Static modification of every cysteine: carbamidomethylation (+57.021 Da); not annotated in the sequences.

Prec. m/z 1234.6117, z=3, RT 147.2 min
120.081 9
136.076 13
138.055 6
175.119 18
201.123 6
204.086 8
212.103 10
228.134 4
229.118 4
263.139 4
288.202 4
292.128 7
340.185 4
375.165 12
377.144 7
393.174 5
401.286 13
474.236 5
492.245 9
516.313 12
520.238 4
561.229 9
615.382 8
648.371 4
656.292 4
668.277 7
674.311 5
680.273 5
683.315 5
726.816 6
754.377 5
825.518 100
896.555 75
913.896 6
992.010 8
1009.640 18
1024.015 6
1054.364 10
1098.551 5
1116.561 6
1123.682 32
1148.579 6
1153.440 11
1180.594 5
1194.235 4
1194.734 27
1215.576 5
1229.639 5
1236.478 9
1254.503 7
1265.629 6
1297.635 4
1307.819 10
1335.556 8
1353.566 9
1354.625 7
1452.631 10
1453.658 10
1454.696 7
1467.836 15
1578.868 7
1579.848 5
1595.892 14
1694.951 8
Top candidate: VAADYCGSDDVTVVYQTYVQCLANLAPIVDLIR [0.99]
Calculated mass: 3700.8117 Da
Cleavages seen: 18 of 32
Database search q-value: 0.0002
From protein: Uncharacterized protein (110675228, A0A6I8U7W3)
Position in protein: 229-261
Peaks accounted for:
825.518 → y7
896.555 → y8
1123.682 → y10
1009.640 → y9
175.119 → y1
1467.836 → y13
1595.892 → y14
136.076 → immonium Y
401.286 → y3
375.165 → internal YQT-H2O
516.313 → y4
1153.440 → b11
1452.631 → b14
492.245 → a5
1236.478 → b12-H2O
1353.566 → b13
1335.556 → b13-H2O
615.382 → y5
1694.951 → y15
292.128 → internal YQ
1254.503 → b12
1578.868 → y14-NH3
201.123 → internal VT
393.174 → internal YQT
680.273 → b6
288.202 → y2
520.238 → b5
228.134 → internal VQ
229.118 → internal DL
263.139 → internal VY

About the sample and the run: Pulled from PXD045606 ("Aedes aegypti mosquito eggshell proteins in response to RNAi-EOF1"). Sample organism: Aedes aegypti aegypti. Sample conditions: material: eggshell from mature ovarian follicles; extract: 6 M guanidine hydrochloride extraction, gel band; time: 4 days after blood meal. For digestion, trypsin was used. The peptides were measured on Q Exactive Plus.